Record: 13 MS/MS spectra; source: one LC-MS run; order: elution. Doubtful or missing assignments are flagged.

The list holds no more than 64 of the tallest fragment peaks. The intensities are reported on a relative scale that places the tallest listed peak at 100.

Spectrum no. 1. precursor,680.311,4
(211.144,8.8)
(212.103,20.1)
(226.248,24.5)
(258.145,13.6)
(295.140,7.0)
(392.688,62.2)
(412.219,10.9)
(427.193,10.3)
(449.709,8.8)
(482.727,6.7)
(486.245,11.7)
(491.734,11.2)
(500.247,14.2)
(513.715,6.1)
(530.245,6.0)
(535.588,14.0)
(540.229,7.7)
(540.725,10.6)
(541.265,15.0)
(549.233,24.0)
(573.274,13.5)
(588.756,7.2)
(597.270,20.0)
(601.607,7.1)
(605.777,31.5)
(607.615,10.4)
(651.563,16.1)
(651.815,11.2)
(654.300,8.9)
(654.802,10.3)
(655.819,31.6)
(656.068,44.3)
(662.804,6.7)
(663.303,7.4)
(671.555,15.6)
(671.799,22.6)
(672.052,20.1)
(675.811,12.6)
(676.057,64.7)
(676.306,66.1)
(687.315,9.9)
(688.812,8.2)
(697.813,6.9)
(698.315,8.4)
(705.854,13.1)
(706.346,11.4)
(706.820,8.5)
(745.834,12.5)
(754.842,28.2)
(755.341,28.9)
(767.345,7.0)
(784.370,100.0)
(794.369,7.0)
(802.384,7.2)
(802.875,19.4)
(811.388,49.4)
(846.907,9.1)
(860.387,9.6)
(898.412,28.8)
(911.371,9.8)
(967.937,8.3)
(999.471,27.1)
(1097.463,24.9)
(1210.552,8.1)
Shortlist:
1. KES[Phospho]QKGNSSAPISNPNTNPNSSSHR - 60%
2. KESQKGNS[Phospho]SAPISNPNTNPNSSSHR - 30%
3. KESQKGNSS[Phospho]APISNPNTNPNSSSHR - 5%
These differ only in where the modification sits.
Assignments, taking the likeliest candidate: y7 (784.370), precursor-NH3 4+ isotope (676.306), precursor-NH3 4+ (676.057), y7 2+ (392.688), y15 2+ (811.388), precursor-H3PO4 4+ isotope (656.068), precursor-H3PO4 4+ (655.819), y11 2+ (605.777), b14 2+ isotope (755.341), y8 (898.412), b14 2+ (754.842), y9 (999.471), b10 (1097.463), b10 2+ (549.233), int NP (212.103), y11-NH3 2+ (597.270), y15-NH3 2+ (802.875), y15 3+ (541.265), b10-H3PO4 2+ (500.247), b2 (258.145), y5 (573.274), b14-H3PO4 2+ (705.854), precursor-H2O 4+ (675.811), b14-H2O 2+ (745.834), y4 (486.245), int PISN (412.219), b10-NH3 2+ (540.725), b17 3+ (607.615), b12 2+ isotope (654.802), int NPNT (427.193), y6 (687.315), b16 2+ (860.387), y16 2+ (846.907), b12 2+ (654.300), int PI (211.144), y8 2+ (449.709), b13 2+ isotope (698.315), b18 2+ (967.937), b13-H2O 2+ (688.812), y11 (1210.552), b10-H2O 2+ (540.229), y12 2+ isotope (663.303), y15-H2O 2+ (802.384), b11-H2O 2+ (588.756), b15-H2O 2+ (794.369), y7-NH3 (767.345), b13 2+ (697.813), y12 2+ (662.804), b9 2+ (513.715)

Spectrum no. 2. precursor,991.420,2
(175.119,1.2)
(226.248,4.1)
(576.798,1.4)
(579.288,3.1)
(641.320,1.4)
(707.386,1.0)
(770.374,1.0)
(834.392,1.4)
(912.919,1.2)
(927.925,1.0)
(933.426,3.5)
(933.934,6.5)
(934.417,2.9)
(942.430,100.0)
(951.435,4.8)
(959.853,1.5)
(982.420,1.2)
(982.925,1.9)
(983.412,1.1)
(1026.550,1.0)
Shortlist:
1. SEEQEEGS[Phospho]YRKPSYGR - 90%
Monoisotopic mass: 1980.8215 Da | Share of listed intensity explained: 80% | Protein match: Uncharacterized protein At5g39570 (At5g39570, Q9FKA5)
Assignments: precursor-H3PO4 2+ (942.430), y5 (579.288), precursor-H2O 2+ isotope (982.925), y11-H3PO4 2+ (641.320), y14-H3PO4 2+ (834.392), y10-H3PO4 2+ (576.798), y1 (175.119), precursor-H2O 2+ (982.420), y6 (707.386), y8 (1026.550)

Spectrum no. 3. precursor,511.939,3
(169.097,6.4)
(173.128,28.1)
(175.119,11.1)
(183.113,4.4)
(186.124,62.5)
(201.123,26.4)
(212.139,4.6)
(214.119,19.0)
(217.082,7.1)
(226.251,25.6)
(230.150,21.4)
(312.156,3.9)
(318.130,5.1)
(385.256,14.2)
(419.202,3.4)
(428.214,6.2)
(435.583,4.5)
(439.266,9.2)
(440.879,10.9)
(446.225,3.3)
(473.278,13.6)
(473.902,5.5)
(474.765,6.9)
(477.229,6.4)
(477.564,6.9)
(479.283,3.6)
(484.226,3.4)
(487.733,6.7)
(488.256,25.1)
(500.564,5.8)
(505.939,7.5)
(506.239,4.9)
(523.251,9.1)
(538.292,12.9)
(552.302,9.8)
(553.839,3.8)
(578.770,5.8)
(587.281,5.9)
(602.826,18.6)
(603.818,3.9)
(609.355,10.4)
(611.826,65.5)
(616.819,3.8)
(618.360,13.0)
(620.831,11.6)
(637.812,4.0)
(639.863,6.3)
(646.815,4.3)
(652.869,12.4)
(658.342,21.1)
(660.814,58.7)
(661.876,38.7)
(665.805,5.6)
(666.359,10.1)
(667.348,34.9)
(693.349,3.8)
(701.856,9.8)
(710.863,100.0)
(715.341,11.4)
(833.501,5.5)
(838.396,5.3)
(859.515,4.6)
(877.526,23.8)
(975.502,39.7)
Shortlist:
1. ISETKPPTS[Phospho]PLRK - 75%
2. ISETKPPT[Phospho]SPLRK - 15%
These differ only in where the modification sits.
Protein match: Chaperone protein dnaJ 6 (ATJ6, Q9FL54)
Assignments, taking the likeliest candidate: y12 2+ (710.863), y8 (975.502), y12-H3PO4 2+ (661.876), y11 2+ (667.348), a2 (173.128), b2 (201.123), y8 2+ (488.256), y8-H3PO4 (877.526), int TK (230.150), y11-H2O 2+ (658.342), y10 2+ (602.826), y11-H3PO4 2+ (618.360), y12-H2O 2+ (701.856), y9 2+ (552.302), y8-H3PO4 2+ (439.266), precursor-H2O 3+ (505.939), int SE (217.082), int SET (318.130), int TK-H2O (212.139), b2-H2O (183.113), b3-H2O (312.156), y10-H3PO4 2+ (553.839), precursor-H3PO4 3+ (479.283), int SETK (446.225)

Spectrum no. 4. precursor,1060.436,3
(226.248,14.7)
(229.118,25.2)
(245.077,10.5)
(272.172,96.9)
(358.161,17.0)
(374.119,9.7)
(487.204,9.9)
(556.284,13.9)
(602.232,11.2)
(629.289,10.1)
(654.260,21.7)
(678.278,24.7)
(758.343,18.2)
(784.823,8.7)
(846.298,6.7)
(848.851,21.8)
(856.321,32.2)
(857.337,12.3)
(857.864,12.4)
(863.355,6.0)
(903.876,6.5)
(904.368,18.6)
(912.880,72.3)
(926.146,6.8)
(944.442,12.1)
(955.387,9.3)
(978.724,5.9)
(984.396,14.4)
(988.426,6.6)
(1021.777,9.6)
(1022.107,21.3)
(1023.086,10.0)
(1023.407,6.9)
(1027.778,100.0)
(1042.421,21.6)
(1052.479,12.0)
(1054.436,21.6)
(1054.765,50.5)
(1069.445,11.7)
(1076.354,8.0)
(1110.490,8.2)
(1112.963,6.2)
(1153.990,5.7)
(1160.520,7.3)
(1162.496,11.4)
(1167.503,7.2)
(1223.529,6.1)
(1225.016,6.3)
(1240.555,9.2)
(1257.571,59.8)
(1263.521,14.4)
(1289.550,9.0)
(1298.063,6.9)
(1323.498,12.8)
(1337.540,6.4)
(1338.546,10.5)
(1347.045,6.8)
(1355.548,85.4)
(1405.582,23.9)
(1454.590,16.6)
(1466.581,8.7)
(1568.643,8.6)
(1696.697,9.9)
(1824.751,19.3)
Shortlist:
1. LDEEDEDDDKHLNQQPSESVSDSQS[Phospho]PR - 95%
Monoisotopic mass: 3178.2848 Da | Share of listed intensity explained: 89%
Assignments: precursor-H3PO4 3+ (1027.778), y2 (272.172), y12 (1355.548), b15 2+ (912.880), y12-H3PO4 (1257.571), precursor-NH3 3+ (1054.765), y7 (856.321), b2 (229.118), y12 2+ (678.278), b25-H3PO4 2+ (1405.582), b14 2+ (848.851), y5 (654.260), y9 (1042.421), precursor-H2O 3+ (1054.436), b15 (1824.751), b15-NH3 2+ (904.368), y7-H3PO4 (758.343), b3 (358.161), b12 (1454.590), y25 3+ (984.396), b22 2+ (1263.521), y5-H3PO4 (556.284), b11-H2O (1323.498), y9-H3PO4 (944.442), y18 2+ (1052.479), b18 2+ (1069.445), b20 2+ (1162.496), b5 (602.232), int DE (245.077), y12-H3PO4 2+ (629.289), b14 (1696.697), b4 (487.204), int DEE (374.119), y8 (955.387), y22-H3PO4 2+ (1240.555), b13 2+ (784.823), y13-NH3 (1466.581), b13 (1568.643), b9 (1076.354), y11-H3PO4 (1160.520), y20 2+ (1167.503), y23-H3PO4 2+ (1298.063), y23 2+ (1347.045), b7 (846.298), y17 2+ (988.426), b15-H2O 2+ (903.876), y12-H2O (1337.540), y21 2+ (1225.016), b19 2+ (1112.963), y15 2+ (863.355), b20-NH3 2+ (1153.990)

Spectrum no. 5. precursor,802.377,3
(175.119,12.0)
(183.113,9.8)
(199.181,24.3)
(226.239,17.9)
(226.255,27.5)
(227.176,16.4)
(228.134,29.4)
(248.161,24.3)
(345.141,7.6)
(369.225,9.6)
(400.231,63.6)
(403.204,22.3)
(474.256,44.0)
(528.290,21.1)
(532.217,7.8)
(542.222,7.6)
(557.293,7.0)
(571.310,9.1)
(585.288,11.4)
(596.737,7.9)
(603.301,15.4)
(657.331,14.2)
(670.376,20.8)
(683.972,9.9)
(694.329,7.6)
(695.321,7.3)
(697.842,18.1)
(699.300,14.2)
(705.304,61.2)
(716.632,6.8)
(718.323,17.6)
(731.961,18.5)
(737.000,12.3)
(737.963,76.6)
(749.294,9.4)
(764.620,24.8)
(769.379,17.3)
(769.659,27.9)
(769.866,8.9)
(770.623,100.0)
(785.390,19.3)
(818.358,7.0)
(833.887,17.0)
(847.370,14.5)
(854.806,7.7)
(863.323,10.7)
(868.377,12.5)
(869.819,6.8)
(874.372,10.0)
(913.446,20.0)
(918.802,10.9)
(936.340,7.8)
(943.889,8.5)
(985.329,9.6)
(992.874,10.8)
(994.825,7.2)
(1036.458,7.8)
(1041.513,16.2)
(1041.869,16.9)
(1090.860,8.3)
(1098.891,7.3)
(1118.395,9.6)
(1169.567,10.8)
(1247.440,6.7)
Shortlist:
1. LLSGEAVSSS[Phospho]PQQQQQEQPQR - 65%
2. LLSGEAVSS[Phospho]SPQQQQQEQPQR - 25%
3. LLSGEAVS[Phospho]SSPQQQQQEQPQR - 10%
These differ only in where the modification sits.
Assignments, taking the likeliest candidate: y3 (400.231), a2 (199.181), y4 (528.290), b7 (670.376), y7 (913.446), y6 (785.390), y11 2+ (697.842), b2 (227.176), y8 (1041.513), y5 (657.331), y14 2+ (868.377), y1 (175.119), y9 2+ (585.288), y9 (1169.567), b6 (571.310), int SGEA (345.141)

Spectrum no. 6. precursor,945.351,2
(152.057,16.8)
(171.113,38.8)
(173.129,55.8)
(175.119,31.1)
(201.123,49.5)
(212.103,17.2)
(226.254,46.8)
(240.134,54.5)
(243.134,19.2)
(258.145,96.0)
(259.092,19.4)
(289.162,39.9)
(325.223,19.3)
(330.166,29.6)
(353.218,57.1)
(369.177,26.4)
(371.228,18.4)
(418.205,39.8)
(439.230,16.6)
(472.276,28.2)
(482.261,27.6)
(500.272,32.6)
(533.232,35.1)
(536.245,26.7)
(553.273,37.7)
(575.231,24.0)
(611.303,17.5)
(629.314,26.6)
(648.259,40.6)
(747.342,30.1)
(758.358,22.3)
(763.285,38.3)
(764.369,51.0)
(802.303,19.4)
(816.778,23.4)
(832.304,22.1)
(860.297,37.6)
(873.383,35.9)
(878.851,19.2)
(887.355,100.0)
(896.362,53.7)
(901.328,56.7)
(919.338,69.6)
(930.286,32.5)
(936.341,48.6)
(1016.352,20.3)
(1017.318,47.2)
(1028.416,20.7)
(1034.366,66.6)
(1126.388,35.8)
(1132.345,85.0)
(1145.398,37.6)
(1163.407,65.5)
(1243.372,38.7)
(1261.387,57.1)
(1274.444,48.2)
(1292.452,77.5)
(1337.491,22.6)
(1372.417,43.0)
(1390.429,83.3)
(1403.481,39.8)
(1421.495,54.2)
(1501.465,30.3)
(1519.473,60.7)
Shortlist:
1. GLSLEEEDSS[Phospho]DDDENR - 99%
Monoisotopic mass: 1888.6848 Da | Share of listed intensity explained: 72%
Assignments: b3 (258.145), y9 (1132.345), y11 (1390.429), y11-H3PO4 (1292.452), y8-H3PO4 (919.338), y9-H3PO4 (1034.366), y10-H3PO4 (1163.407), y12 (1519.473), b4-H2O (353.218), y10 (1261.387), int LS-CO (173.129), b3-H2O (240.134), y12-H3PO4 (1421.495), precursor-H3PO4 2+ (896.362), int LS (201.123), precursor-H2O 2+ (936.341), y8 (1017.318), y11-H2O (1372.417), y5 (648.259), y2 (289.162), y3 (418.205), b2 (171.113), y10-H2O (1243.372), y6 (763.285), y14 2+ (860.297), b8 (873.383), y4 (533.232), b5 (500.272), y7 (930.286), y1 (175.119), y12-H2O (1501.465), int SLE (330.166), a5 (472.276), b5-H2O (482.261), b6 (629.314), y13 2+ (816.778), b7 (758.358), y7-H3PO4 (832.304), int EE (259.092), int LE (243.134), b4 (371.228), b6-H2O (611.303)

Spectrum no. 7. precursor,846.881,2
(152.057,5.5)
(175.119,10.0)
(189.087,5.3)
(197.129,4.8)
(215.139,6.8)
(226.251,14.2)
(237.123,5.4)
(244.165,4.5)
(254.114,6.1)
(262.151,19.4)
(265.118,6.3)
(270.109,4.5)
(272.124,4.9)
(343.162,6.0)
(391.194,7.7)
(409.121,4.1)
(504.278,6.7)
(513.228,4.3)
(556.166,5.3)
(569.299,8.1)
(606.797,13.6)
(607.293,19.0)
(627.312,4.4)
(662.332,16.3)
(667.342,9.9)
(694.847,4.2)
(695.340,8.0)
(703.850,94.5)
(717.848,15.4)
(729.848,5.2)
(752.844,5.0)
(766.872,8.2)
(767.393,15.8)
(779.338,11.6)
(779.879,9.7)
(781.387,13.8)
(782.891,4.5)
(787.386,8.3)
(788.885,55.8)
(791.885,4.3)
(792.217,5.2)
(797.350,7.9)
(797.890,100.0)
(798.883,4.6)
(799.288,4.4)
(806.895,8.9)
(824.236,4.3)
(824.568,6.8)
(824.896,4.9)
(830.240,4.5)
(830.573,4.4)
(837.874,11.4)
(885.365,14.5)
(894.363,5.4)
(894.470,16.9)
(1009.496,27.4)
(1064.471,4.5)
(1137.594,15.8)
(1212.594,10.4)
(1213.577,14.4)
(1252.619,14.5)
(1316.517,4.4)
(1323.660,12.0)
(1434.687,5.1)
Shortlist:
1. TST[Phospho]ADKDLNYLESR - 99%
Monoisotopic mass: 1691.7404 Da | Share of listed intensity explained: 54%
Assignments: precursor-H3PO4 2+ (797.890), y12-H3PO4 2+ (703.850), y8 (1009.496), y2 (262.151), y7 (894.470), y11 2+ (662.332), y9 (1137.594), y10 (1252.619), y6 (781.387), y11 (1323.660), precursor-H2O 2+ (837.874), y1 (175.119), y5 (667.342), y9 2+ (569.299), y3 (391.194), y4 (504.278), b4-H3PO4 (343.162), b8-H2O (894.363), b5 (556.166), b2 (189.087), y12 2+ (752.844), b3-H3PO4 (272.124), b7 (799.288)

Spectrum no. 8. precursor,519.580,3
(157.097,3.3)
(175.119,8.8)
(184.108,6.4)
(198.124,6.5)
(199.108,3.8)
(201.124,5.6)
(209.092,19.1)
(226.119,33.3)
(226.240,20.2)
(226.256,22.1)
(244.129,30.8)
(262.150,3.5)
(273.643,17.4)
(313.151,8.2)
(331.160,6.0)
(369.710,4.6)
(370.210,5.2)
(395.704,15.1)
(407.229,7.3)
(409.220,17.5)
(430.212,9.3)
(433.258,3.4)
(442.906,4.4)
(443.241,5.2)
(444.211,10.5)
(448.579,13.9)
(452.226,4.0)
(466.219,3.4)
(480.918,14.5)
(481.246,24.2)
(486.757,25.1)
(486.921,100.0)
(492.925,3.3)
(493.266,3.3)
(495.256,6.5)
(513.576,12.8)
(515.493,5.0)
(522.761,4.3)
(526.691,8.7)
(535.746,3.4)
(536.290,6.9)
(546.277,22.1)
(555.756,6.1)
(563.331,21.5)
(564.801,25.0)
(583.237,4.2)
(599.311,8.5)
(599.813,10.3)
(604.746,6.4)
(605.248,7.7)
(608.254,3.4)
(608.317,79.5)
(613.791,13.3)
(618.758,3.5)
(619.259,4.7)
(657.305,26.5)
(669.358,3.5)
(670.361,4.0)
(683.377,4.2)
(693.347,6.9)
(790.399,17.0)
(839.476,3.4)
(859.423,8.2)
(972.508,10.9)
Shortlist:
1. DKSGVLS[Phospho]PFHFSR - 99%
Monoisotopic mass: 1555.7184 Da | Share of listed intensity explained: 65% | Protein match: Probable cinnamyl alcohol dehydrogenase 9 (CAD9, P42734)
Assignments: precursor-H3PO4 3+ (486.921), y11-H3PO4 2+ (608.317), b2-H2O (226.119), b2 (244.129), y11 2+ (657.305), y8-H3PO4 2+ (486.757), y10-H3PO4 2+ (564.801), y4 (546.277), y3 (409.220), y4 2+ (273.643), y6 (790.399), y6 2+ (395.704), y10 2+ (613.791), precursor-H2O 3+ (513.576), y8-H3PO4 (972.508), b11-H3PO4 2+ isotope (599.813), y7-H3PO4 2+ (430.212), y1 (175.119), b11-H3PO4 2+ (599.311), b3-H2O (313.151), y7-H3PO4 (859.423), y5 (693.347), y9-H3PO4 2+ (536.290), b3 (331.160), y2 (262.150), b7-H3PO4 (669.358), y8 2+ (535.746), int GV (157.097)

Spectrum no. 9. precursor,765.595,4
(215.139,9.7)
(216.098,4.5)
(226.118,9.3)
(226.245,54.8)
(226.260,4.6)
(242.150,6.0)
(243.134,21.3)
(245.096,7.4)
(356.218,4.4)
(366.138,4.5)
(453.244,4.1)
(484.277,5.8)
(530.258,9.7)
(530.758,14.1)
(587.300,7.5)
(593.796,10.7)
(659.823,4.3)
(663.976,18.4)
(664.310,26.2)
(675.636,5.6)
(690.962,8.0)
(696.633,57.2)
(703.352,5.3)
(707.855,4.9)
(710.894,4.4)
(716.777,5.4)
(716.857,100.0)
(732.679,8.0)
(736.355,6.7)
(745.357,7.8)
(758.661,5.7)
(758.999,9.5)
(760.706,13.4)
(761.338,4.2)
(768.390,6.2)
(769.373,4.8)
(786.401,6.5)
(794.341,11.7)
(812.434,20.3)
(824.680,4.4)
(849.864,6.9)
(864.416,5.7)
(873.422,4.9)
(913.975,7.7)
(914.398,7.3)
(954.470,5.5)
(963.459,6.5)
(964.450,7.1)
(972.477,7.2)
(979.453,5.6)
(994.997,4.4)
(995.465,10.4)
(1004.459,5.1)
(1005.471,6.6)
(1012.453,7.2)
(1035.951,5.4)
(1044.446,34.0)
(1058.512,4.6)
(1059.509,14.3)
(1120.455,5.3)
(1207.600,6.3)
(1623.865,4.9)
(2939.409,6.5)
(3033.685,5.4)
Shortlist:
1. IELQSQSWPM[Oxidation]QQSFS[Phospho]PEKENGQTGAR - 65%
2. IELQSQSWPM[Oxidation]QQS[Phospho]FSPEKENGQTGAR - 20%
These differ only in where the modification sits.
Assignments, taking the likeliest candidate: y18 3+ (696.633), y18 2+ (1044.446), b2 (243.134), y14 2+ (794.341), y11 2+ (593.796), y18-H3PO4 2+ (995.465), a2 (215.139), y19 3+ isotope (758.999), y14-H3PO4 2+ (745.357), y18-CH4SO 2+ (1012.453), b8 (972.477), y15-NH3 2+ (849.864), b7 (786.401), b7-H2O (768.390), b4 (484.277), y19 3+ (758.661), b8-H2O (954.470), y7 (703.352), y16-H3PO4 2+ (873.422), b7-NH3 (769.373), b3 (356.218), precursor-NH3 4+ (761.338)

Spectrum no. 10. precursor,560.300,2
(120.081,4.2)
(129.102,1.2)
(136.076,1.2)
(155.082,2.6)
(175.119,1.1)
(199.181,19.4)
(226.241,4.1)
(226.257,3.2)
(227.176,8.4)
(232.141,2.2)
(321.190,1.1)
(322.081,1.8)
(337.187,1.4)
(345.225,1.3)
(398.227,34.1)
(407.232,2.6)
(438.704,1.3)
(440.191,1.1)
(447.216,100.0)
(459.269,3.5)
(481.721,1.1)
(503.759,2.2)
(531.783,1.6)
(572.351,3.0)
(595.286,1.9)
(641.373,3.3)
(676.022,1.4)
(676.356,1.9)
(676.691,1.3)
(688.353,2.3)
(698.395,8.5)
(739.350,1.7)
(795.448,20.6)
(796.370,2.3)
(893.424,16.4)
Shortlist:
1. LLPGS[Phospho]LNLGR - 99%
Monoisotopic mass: 1118.5849 Da | Share of listed intensity explained: 89% | Protein match: Casein kinase 1-like protein 5 (CKL5, Q9ZUP4)
Assignments: y8 2+ (447.216), y8-H3PO4 2+ (398.227), y8-H3PO4 (795.448), a2 (199.181), y8 (893.424), y7-H3PO4 (698.395), b2 (227.176), y4 (459.269), y6-H3PO4 (641.373), y5 (572.351), int PG (155.082), y7 (796.370), y9 2+ (503.759), y2 (232.141), int PGS[Phospho] (322.081), y6 (739.350), y8-NH3 2+ (438.704), y3 (345.225), y6-H3PO4 2+ (321.190), y1 (175.119)

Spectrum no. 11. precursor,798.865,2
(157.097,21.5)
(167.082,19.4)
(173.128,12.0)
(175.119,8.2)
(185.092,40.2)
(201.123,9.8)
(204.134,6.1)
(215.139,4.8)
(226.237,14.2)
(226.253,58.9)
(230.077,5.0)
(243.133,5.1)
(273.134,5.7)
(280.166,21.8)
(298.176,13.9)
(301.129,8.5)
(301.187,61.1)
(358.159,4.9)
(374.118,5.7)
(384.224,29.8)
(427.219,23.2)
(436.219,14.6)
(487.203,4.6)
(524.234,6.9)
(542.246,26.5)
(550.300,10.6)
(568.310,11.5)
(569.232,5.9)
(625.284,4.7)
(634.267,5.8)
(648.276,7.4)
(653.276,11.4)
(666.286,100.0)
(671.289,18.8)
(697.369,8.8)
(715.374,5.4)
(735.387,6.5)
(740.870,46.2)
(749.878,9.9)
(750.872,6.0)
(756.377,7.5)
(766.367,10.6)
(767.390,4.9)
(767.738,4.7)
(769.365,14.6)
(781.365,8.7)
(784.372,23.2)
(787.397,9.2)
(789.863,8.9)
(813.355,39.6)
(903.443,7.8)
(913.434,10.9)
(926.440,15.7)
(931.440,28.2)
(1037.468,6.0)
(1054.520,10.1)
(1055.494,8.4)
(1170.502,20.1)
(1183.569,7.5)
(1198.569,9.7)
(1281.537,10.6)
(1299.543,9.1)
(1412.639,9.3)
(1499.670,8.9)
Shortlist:
1. PSIEDELFPST[Phospho]PGK - 90%
2. PSIEDELFPS[Phospho]TPGK - 5%
These differ only in where the modification sits.
Monoisotopic mass: 1595.7120 Da | Share of listed intensity explained: 72% | Protein match: UDP-glucuronate 4-epimerase 1 (GAE1, Q9M0B6)
Assignments, taking the likeliest candidate: y6 (666.286), y3 (301.187), b2 (185.092), y7 (813.355), y4-H3PO4 (384.224), b8 (931.440), b5 (542.246), b4 (427.219), b7 (784.372), b3-H2O (280.166), a2 (157.097), y10 (1170.502), b2-H2O (167.082), b6 (671.289), y8 (926.440), b3 (298.176), int SI-CO (173.128), y6-H3PO4 (568.310), b6-H2O (653.276), b8-H2O (913.434), b7-H2O (766.367), y11-H2O (1281.537), precursor-H3PO4 2+ (749.878), int SI (201.123), b11-H3PO4 (1198.569), y12 (1412.639), y11 (1299.543), y13 (1499.670), precursor-H2O 2+ (789.863), a8 (903.443), a7 (756.377), y6-H2O (648.276), b5-H2O (524.234), y2 (204.134), y9-H2O (1037.468), y5 (569.232), int EDE (374.118), y7-H3PO4 (715.374), int IE (243.133), int IED (358.159), int IE-CO (215.139), int IEDE (487.203)

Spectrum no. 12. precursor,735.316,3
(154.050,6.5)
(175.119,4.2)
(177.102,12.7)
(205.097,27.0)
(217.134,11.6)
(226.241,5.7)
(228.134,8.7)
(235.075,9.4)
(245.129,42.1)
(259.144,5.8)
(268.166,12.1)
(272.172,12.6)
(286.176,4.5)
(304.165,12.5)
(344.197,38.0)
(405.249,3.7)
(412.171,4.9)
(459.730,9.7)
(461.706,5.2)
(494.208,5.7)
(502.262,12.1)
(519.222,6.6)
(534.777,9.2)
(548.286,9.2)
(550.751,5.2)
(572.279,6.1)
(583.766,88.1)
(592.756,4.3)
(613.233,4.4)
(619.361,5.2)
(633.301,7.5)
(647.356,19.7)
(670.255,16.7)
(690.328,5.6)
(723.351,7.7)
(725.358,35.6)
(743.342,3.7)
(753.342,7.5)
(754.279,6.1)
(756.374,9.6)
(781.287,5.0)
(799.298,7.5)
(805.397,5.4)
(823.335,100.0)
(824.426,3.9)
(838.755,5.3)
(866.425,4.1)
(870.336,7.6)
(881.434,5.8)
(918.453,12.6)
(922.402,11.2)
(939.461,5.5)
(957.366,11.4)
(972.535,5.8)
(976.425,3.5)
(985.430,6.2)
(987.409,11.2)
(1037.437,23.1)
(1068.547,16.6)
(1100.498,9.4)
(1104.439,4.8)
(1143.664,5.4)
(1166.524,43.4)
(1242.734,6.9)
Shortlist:
1. SM[Oxidation]PPSNLEDLFSAEGSSS[Phospho]PR - 60%
2. SM[Oxidation]PPSNLEDLFSAEGSS[Phospho]SPR - 15%
3. SM[Oxidation]PPSNLEDLFSAEGS[Phospho]SSPR - 15%
These differ only in where the modification sits.
Assignments, taking the likeliest candidate: y6 (670.255), y2 (272.172), y9 (957.366), b9 (987.409), b2 (235.075), b10 (1100.498), y8 (870.336), y7 (799.298), y18 2+ (985.430), y6-H3PO4 (572.279), y7-H2O (781.287), y10 (1104.439), y5 (613.233), y1 (175.119), b7 (743.342), y18-H2O 2+ (976.425)

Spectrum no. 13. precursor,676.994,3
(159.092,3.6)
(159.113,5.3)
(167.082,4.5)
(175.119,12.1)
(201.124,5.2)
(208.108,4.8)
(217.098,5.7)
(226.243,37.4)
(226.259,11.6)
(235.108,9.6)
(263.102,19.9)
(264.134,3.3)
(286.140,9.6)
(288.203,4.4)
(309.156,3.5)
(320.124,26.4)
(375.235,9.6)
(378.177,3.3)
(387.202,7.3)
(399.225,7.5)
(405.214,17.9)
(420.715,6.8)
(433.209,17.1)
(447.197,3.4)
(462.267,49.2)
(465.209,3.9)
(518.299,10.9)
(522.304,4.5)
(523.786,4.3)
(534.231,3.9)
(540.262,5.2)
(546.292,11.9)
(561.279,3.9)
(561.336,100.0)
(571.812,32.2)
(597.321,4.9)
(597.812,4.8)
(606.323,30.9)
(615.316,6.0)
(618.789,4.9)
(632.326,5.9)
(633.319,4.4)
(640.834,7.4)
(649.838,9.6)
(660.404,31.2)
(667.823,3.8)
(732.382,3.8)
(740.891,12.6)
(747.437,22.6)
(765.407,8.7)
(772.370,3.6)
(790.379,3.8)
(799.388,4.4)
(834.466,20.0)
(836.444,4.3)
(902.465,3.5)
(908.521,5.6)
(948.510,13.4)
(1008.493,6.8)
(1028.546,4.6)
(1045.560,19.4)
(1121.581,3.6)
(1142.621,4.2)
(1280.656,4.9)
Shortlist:
1. FDGLLSSS[Phospho]PPNSSVVSSLR - 98%
Monoisotopic mass: 2027.9565 Da | Share of listed intensity explained: 71%
Assignments: y5 (561.336), y4 (462.267), y11 2+ (571.812), y6 (660.404), y12-H3PO4 2+ (606.323), b3 (320.124), y7 (747.437), y8 (834.466), b2 (263.102), y10 (1045.560), a4 (405.214), b4 (433.209), y9 (948.510), y1 (175.119), b5 (546.292), a5 (518.299), y13-H3PO4 2+ (649.838), a2 (235.108), int DGL (286.140), y3 (375.235), int DGLL (399.225), b6-H2O (615.316), int LS (201.124), y10-NH3 (1028.546), y2 (288.203), b6 (633.319), y11 (1142.621), y15-NH3 2+ (790.379), int PPN (309.156)

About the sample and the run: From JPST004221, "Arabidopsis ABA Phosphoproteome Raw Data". organism=Arabidopsis thaliana. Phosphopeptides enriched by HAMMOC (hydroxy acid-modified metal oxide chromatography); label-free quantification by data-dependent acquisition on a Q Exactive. Conditions of this sample: strain: Col-0; genotype: wild type; material: shoot; treatment: abscisic acid (ABA); dose: 50 µM; time: 90 min; extract: phosphopeptide enrichment (HAMMOC). The peptides result from digestion with trypsin. Acquisition details: instrument Q Exactive, fragmentation HCD.